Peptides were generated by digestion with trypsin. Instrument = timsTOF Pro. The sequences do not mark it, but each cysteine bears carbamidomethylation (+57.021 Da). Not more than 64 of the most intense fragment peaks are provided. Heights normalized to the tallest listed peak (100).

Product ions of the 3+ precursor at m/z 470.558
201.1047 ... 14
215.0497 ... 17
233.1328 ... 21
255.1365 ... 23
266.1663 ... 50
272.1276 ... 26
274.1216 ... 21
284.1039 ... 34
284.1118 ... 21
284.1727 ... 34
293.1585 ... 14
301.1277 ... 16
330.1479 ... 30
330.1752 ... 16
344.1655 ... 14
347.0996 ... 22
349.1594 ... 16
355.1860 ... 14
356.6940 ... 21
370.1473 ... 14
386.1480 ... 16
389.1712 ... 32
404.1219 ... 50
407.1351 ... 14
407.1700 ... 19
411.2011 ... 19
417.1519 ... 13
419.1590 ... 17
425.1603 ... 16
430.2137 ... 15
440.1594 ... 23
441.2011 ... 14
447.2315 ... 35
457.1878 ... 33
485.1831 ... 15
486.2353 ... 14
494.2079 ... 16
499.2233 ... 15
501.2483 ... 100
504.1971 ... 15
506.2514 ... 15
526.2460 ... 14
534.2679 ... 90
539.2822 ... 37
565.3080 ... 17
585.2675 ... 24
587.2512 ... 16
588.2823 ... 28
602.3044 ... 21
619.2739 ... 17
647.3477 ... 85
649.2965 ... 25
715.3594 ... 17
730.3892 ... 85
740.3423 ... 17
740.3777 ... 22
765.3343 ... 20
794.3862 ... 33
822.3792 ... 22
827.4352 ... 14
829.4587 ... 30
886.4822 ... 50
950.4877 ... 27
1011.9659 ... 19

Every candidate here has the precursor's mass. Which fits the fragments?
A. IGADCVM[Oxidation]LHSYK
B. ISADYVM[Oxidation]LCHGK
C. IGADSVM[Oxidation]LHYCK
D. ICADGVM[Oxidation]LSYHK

The answer is D. Looking at matched b and y ions, we get 4 for A, 0 for B, 0 for C and 7 for D.

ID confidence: 99%
Ions assigned:
274.1216: b2
284.1727: y2
347.0996: int. CAD
404.1219: int. CADG
419.1590: int. DGVM[Oxidation]
430.2137: y3-NH3
447.2315: y3
501.2483: int. LSYH
534.2679: y4
647.3477: y5
730.3892: y6-CH4SO
794.3862: y6
829.4587: y7-CH4SO
886.4822: y8-CH4SO
950.4877: y8